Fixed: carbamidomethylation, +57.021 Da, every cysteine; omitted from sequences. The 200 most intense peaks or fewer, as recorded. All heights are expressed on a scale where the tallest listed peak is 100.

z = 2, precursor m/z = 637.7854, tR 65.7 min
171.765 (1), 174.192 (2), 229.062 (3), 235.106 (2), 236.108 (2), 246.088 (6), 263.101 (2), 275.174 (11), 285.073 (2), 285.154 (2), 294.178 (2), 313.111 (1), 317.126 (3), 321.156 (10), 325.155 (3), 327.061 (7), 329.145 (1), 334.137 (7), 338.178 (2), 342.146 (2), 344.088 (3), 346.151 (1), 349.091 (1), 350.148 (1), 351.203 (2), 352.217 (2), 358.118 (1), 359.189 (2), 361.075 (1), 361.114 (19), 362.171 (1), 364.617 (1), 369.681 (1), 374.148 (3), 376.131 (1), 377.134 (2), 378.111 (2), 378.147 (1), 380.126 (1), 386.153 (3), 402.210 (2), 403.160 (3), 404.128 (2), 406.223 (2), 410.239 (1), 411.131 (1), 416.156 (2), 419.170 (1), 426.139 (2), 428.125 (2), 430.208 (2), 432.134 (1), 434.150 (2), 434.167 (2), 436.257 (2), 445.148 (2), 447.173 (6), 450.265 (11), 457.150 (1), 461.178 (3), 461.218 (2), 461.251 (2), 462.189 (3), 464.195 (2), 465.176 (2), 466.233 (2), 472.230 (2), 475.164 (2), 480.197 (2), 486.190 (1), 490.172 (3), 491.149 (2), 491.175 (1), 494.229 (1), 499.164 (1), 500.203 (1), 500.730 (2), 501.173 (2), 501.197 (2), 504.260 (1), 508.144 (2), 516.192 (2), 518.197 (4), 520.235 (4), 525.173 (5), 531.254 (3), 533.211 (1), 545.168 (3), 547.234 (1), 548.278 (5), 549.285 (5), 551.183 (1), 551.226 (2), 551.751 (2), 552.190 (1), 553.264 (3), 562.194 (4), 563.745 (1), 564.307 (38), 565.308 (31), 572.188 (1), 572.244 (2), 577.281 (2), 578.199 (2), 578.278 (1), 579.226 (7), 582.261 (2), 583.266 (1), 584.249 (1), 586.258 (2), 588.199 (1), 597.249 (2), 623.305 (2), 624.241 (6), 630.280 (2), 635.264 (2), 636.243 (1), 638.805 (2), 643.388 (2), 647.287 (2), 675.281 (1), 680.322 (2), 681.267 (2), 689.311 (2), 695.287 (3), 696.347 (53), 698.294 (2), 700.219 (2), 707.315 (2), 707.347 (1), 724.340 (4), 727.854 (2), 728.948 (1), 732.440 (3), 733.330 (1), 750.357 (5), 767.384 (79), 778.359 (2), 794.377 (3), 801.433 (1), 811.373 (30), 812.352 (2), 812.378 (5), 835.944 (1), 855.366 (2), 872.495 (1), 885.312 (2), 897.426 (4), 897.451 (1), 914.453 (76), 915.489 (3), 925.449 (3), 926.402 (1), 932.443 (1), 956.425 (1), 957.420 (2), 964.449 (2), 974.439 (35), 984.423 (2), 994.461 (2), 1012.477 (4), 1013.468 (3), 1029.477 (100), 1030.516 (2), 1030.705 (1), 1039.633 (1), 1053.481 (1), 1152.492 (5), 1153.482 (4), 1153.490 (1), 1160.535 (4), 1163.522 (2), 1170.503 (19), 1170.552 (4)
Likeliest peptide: NMDFAMNLYR, probability 99%
Modifications: none; Precursor error: -1.7 ppm; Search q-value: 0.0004
Annotation:
229.062,b2-NH3
235.106,int DF-CO
246.088,b2
263.101,int DF
317.126,int AMN
321.156,y2-NH3
334.137,int DFA
338.178,y2
344.088,b3-NH3
361.114,b3
430.208,int AMNL
464.195,int FAMN
465.176,int MDFA
490.172,b4-H2O
491.149,b4-NH3
491.175,b4-H2O M+1
548.278,y4-NH3
551.226,a5
562.194,b5-NH3
572.244,y9-NH3(2+)
579.226,b5
696.347,y5
750.357,y6-NH3
767.384,y6
897.426,y7-NH3
914.453,y7
1029.477,y8
1160.535,y9

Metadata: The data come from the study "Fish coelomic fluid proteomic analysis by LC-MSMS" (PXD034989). Proteolysis: trypsin. The instrument was timsTOF Pro.